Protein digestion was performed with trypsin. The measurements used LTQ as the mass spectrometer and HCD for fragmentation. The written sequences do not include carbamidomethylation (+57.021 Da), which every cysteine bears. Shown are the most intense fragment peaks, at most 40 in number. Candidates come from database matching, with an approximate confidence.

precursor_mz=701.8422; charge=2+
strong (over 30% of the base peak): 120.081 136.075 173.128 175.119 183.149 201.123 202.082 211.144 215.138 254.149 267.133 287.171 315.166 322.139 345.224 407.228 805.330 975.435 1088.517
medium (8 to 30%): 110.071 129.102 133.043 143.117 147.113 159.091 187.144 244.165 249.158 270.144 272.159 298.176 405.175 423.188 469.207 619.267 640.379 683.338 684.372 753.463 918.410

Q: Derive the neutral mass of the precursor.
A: 1401.670 Da, from (m/z − 1.00728) × 2.

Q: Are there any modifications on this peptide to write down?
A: None.

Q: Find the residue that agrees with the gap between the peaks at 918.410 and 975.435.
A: Subtraction gives 57.025, which matches the residue mass of glycine (G) (57.021).

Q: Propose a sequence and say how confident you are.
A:
1. SGGIIGLGEAEEDR | 99%

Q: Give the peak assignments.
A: 975.435 (y9), 287.171 (a4), 175.119 (y1), 315.166 (b4), 805.330 (y7), 1088.517 (y10), 202.082 (b3), 918.410 (y8), 619.267 (y5)

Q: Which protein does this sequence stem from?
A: Biotin synthase, mitochondrial (BIO2, P54967), residues 232 to 245 (other genes whose proteins hold it: 1).

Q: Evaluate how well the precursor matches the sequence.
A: Theoretical m/z 701.8441; mass error -2.7 ppm.